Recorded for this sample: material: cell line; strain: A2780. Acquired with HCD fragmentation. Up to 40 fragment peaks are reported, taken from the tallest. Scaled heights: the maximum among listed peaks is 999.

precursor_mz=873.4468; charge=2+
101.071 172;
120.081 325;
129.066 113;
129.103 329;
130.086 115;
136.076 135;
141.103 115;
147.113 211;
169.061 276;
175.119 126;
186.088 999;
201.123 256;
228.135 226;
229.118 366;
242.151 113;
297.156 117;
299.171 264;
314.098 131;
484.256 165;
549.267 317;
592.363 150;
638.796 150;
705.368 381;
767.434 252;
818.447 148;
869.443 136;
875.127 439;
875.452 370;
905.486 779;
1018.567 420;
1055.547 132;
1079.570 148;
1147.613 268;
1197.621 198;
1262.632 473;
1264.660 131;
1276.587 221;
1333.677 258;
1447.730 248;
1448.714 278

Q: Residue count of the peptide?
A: Number of residues: 16.

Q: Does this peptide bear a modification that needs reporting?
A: No, none to report.

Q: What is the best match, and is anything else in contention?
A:
1) GQLNADEISLRPAQSF [near certain]

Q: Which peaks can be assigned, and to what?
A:
186.088: b(2)
905.486: y(8)
1262.632: y(11)
1018.567: y(9)
705.368: y(6)
120.081: F immonium
549.267: y(5)
169.061: b(2)-NH3
1147.613: y(10)
299.171: b(3)
1333.677: y(12)
201.123: internal IS
1447.730: y(13)
228.135: internal LN
1197.621: b(11)
101.071: Q immonium
484.256: b(5)
818.447: y(7)
297.156: internal PAQ
242.151: internal QL